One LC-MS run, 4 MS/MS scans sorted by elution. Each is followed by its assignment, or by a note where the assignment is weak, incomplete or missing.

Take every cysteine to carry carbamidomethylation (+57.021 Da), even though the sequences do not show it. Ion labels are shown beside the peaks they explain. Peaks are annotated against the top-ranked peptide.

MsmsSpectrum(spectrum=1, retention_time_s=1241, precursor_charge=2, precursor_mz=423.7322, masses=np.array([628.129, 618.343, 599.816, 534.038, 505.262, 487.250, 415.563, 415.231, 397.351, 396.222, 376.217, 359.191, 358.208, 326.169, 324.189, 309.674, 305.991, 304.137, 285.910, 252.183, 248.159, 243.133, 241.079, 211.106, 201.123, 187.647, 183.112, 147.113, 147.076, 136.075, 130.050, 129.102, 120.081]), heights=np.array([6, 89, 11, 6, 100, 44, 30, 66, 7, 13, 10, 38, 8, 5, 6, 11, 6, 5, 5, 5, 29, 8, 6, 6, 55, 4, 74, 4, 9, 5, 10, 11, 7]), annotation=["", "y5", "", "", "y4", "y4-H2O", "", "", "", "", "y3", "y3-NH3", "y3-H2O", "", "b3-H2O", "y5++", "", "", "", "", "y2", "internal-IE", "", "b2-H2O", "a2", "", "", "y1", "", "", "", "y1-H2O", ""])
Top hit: EVIEQTK
Match confidence: 80%
Could also be: [Acetyl]-SVLEQTK (5%)
More than one sequence is compatible with the scan.

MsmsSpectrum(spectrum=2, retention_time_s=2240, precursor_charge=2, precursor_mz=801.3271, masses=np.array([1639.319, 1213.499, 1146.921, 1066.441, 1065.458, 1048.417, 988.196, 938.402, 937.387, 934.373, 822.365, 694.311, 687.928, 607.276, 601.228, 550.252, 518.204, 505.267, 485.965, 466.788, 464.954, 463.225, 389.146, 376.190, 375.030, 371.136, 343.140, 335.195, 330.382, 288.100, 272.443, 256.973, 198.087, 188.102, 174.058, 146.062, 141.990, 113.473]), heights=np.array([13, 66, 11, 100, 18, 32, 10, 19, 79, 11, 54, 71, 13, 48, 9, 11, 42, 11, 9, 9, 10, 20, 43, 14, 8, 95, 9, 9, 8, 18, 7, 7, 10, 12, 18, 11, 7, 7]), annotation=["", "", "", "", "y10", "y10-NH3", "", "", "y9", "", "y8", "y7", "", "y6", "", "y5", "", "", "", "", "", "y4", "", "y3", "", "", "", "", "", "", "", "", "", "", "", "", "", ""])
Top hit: [Carbamyl]-MNTFQDQSGSSSNR
Match confidence: 90%
Protein match: Nuclear receptor coactivator 4 (NCOA4, Q13772)

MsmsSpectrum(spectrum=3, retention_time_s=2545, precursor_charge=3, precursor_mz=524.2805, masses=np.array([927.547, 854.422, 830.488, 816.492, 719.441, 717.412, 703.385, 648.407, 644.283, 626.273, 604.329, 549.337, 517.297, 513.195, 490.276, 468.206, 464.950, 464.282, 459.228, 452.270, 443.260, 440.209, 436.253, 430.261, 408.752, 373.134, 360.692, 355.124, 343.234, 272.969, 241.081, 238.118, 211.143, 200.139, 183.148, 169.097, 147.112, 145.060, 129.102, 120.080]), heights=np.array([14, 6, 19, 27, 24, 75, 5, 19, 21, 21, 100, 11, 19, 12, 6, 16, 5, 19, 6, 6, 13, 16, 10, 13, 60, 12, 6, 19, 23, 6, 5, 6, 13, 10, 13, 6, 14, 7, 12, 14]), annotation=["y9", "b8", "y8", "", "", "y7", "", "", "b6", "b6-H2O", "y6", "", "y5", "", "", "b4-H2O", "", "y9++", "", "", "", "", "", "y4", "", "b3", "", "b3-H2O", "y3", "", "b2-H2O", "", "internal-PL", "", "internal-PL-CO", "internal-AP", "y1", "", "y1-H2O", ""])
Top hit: EENISAPLISSSPVK
Match confidence: 99%
Protein match: FERM domain-containing protein 3 (FRMD3, A2A2Y4)

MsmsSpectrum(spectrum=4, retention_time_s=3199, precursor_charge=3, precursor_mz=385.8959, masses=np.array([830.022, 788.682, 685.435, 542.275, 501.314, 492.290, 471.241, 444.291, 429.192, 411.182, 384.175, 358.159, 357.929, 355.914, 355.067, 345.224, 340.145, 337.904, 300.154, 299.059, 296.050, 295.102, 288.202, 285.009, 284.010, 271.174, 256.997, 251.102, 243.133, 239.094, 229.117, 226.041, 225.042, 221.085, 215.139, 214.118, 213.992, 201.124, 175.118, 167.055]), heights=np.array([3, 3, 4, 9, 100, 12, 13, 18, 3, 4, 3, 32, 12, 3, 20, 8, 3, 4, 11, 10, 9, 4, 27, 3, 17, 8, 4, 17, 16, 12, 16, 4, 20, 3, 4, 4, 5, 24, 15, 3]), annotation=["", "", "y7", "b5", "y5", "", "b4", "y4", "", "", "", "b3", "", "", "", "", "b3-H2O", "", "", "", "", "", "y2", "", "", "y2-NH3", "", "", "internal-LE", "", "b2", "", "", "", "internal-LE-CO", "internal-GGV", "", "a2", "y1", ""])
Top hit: DLELAIGGVLR
Match confidence: 99%
Protein match: Nuclear receptor coactivator 4 (NCOA4, Q13772)

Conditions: Sample from Homo sapiens. The digest was prepared with trypsin. Fragmentation was done with HCD.